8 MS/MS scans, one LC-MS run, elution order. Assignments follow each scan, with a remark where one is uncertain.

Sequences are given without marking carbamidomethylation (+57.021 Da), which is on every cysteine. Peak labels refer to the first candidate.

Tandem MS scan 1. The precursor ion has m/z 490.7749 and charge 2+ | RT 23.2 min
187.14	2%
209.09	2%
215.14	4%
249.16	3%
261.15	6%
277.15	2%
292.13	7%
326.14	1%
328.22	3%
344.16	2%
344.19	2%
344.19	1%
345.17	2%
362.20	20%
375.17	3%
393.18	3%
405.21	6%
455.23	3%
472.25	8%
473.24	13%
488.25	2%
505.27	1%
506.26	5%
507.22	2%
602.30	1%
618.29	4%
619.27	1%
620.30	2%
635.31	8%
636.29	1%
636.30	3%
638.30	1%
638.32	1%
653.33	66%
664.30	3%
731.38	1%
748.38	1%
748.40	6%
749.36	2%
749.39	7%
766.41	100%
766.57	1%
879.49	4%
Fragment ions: 187.14 a2+ | 215.14 b2+ | 344.19 b3-H2O+ | 345.17 y3-NH3+ | 362.20 b3+ | 405.21 int(FEK) | 473.24 b4-H2O+ | 748.40 y6-H2O+ | 749.39 y6-NH3+ | 766.41 y6+ | 879.49 y7+
Ranked matches:
1. TIFEKNTK - 80%

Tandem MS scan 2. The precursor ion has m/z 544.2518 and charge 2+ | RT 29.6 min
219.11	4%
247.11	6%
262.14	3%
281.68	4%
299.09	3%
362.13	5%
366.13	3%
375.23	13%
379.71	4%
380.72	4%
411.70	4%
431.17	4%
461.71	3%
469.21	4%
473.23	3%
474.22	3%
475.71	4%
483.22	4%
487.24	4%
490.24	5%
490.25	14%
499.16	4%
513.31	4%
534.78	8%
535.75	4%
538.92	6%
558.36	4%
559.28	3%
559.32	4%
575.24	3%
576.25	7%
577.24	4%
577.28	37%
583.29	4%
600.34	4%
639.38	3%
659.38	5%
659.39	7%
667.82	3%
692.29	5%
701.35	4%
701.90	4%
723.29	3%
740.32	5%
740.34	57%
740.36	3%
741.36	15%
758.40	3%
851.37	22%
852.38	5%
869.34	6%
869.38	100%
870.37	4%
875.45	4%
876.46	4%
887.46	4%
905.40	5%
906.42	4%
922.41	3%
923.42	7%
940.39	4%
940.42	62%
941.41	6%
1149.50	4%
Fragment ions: 262.14 y2+ | 375.23 y3+ | 461.71 y8-H2O++ | 473.23 y4-NH3+ | 490.25 y4+ | 535.75 precursor-NH3++ | 559.28 y5-H2O+ | 577.28 y5+ | 740.34 y6+ | 851.37 y7-H2O+ | 869.38 y7+ | 922.41 y8-H2O+ | 940.42 y8+
Ranked matches:
1. FAEYSDLDK - 99%
Chemical formula: C49H70N10O18
Precursor mass error: +1.9 ppm
Bond coverage: 7 of 8

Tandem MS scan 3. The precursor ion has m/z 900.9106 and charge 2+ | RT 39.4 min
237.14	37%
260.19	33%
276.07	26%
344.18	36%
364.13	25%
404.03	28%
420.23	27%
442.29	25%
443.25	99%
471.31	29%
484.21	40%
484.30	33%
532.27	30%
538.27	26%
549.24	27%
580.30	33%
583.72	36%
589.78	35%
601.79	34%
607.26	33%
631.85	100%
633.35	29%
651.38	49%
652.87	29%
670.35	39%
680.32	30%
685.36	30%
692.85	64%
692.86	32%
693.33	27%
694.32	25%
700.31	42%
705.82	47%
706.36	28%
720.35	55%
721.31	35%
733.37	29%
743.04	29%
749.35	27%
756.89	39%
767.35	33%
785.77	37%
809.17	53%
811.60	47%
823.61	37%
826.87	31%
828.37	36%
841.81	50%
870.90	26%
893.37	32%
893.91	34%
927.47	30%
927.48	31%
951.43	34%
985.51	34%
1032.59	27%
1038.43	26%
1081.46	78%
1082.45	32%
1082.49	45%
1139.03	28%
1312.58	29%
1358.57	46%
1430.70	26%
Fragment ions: 344.18 b3+ | 420.23 y3+ | 443.25 b4+ | 720.35 b6+ | 749.35 y6+ | 1081.46 y9+ | 1358.57 y11+
Ranked matches:
1. ITEVNYMNSAEECIK - 90%
Chemical formula: C75H121N19O28S2
Precursor mass error: -0.2 ppm
Bond coverage: 5 of 14

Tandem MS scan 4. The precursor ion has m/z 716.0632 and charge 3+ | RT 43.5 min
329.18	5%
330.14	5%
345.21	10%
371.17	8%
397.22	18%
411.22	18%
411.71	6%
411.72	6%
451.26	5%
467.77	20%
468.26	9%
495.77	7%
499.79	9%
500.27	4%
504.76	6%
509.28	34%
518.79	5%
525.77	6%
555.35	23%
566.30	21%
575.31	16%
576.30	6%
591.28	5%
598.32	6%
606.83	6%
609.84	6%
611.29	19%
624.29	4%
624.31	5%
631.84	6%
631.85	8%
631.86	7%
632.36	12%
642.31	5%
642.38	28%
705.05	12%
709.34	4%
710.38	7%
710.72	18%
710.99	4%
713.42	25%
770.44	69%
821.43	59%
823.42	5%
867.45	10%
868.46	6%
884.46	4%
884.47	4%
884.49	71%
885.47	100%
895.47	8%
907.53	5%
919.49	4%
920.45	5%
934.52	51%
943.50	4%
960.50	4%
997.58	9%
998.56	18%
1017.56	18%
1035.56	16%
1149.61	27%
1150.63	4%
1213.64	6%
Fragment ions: 329.18 int(ITN) | 330.14 int(NGAS) | 345.21 y3+ | 371.17 int(CPI) | 411.22 b7++ | 451.26 b4+ | 467.77 b8++ | 509.28 b9-H2O++ | 555.35 y5+ | 566.30 b10-H2O++ | 575.31 b10++ | 598.32 y12-NH3++ | 606.83 y12++ | 611.29 b5+ | 631.85 b11++ | 632.36 b11++ 13C | 642.38 y6+ | 710.38 precursor-NH3+++ | 713.42 y7+ | 770.44 y8+ | 821.43 b7+ | 867.45 y9-NH3+ | 884.49 y9+ | 934.52 b8+ | 943.50 b18-NH3++ | 997.58 y10+ | 1017.56 b9-H2O+ | 1035.56 b9+ | 1149.61 b10+
Ranked matches:
1. VLTHCPIITNINGASPITPK - 99%
Chemical formula: C95H160N26O28S
Precursor mass error: +2.9 ppm
Bond coverage: 12 of 19

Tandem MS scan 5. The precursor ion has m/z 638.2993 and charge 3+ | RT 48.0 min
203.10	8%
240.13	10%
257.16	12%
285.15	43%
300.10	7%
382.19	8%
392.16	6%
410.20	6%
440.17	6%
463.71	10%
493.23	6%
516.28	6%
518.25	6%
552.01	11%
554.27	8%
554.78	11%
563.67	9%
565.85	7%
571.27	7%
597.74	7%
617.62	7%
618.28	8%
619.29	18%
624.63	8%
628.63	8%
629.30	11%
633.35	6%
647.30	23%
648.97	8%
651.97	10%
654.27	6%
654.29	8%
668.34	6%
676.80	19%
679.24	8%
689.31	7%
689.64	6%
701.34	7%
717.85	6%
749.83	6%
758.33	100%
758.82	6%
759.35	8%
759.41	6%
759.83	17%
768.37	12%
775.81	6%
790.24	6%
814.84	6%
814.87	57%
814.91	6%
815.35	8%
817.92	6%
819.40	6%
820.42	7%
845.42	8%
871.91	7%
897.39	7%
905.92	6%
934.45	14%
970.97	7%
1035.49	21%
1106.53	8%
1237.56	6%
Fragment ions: 285.15 b3+ | 410.20 y7++ | 518.25 y9++ | 619.29 y11++ | 633.35 y5+ | 676.80 y12++ | 749.83 y13-NH3++ | 758.33 y13++ | 814.87 y14++ | 819.40 y7+ | 934.45 y8+ | 1035.49 y9+ | 1106.53 y10+ | 1237.56 y11+
Ranked matches:
1. GNLIYDMATDADGICRK - 99%
Chemical formula: C79H129N23O28S2
Precursor mass error: -3.0 ppm
Bond coverage: 9 of 16

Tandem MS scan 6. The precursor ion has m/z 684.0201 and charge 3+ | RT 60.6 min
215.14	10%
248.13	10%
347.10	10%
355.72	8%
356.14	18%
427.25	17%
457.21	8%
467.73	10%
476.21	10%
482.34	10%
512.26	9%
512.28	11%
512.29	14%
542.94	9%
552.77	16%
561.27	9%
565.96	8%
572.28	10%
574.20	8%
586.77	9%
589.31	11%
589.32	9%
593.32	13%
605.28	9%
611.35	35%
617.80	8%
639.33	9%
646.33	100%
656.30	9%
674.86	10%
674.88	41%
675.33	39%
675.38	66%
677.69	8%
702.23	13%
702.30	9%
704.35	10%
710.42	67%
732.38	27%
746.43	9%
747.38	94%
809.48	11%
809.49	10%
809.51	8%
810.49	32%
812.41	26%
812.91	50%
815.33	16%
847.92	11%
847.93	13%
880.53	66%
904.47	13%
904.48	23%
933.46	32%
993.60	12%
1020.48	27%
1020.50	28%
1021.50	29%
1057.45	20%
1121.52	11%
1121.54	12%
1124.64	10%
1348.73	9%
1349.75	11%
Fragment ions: 215.14 a2+ | 248.13 y4-NH3++ | 355.72 y6++ | 356.14 int(PEE) | 427.25 b4+ | 512.29 y4+ | 611.35 y5+ | 639.33 int(PEEIAV) | 674.88 y12++ | 675.38 y12++ 13C | 702.30 b6+ | 710.42 y6+ | 732.38 y13++ | 809.49 y7+ | 812.41 y14++ | 812.91 y14++ 13C | 847.92 y15++ | 880.53 y8+ | 904.47 y16++ | 993.60 y9+ | 1057.45 b9+ | 1348.73 y12+
Ranked matches:
1. ELLACDPEEIAVVVLHDK - 99%
Chemical formula: C90H148N22O30S
Precursor mass error: -3.3 ppm
Bond coverage: 11 of 17
Probable second peptide in the scan: VFTSWTGGGAAASR (2+), giving 589.31 y7+ | 646.33 y8+ | 747.38 y9+ | 933.46 y10+ | 1020.48 y11+

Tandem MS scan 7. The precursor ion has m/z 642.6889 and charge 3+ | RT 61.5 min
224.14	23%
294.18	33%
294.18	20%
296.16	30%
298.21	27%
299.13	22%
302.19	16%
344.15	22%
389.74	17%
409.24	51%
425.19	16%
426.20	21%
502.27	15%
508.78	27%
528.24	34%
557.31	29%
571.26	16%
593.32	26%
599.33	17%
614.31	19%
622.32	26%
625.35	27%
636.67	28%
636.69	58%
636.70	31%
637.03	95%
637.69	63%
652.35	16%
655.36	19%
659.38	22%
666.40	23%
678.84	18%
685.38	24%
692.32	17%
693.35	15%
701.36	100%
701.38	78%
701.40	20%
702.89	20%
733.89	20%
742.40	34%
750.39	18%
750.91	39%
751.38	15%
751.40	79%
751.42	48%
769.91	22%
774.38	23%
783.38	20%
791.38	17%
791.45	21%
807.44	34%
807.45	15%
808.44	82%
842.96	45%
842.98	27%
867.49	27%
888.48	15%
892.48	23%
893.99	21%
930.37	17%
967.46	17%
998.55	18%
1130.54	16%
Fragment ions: 224.14 b2-H2O+ | 294.18 y2+ | 296.16 b3-NH3+ | 409.24 b4-NH3+ | 636.69 precursor-H2O+++ | 637.03 precursor-NH3+++ | 652.35 y5+ | 701.36 y12++ | 742.40 y13-NH3++ | 750.91 y13++ | 751.42 y6+ | 807.45 y14++ | 808.44 b15-NH3++ | 842.96 y15++ | 888.48 y7+
Ranked matches:
1. QIALVGTLQNHVLNMFK - 99%
Chemical formula: C87H144N24O23S
Precursor mass error: -5.6 ppm
Bond coverage: 8 of 16

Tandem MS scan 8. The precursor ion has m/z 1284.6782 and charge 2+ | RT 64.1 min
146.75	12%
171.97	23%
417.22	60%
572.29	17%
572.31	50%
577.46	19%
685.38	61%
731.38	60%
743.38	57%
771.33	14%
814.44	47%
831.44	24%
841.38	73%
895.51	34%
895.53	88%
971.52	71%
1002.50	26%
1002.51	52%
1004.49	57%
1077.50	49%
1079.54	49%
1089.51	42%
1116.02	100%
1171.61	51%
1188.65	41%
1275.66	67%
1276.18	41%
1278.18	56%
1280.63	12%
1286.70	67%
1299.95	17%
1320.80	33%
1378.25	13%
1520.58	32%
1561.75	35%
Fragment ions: 572.31 y6+ | 685.38 y7+ | 831.44 b8+ | 895.53 y9+ | 1002.50 b10+ | 1089.51 b11+ | 1275.66 precursor-H2O++ | 1276.18 precursor-NH3++
Ranked matches:
1. VQALGFNTGNSCTPIIPLIVGDPGK - 90%
Chemical formula: C114H186N30O35S
Precursor mass error: +0.0 ppm
Bond coverage: 6 of 24

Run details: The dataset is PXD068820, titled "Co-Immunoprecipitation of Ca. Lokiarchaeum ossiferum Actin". Sampled organism(s): Candidatus Lokiarchaeum ossiferum. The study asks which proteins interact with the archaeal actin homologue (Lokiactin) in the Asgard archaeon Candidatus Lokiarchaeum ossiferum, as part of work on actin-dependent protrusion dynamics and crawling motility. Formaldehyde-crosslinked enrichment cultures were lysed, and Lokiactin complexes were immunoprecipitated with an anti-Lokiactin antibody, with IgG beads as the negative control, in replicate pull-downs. The sample: material: formaldehyde-crosslinked cell lysate; treatment: IgG beads (control); extract: immunoprecipitation, on-bead digest. The protein sample was treated with trypsin for digestion. Spectrometer: timsTOF HT.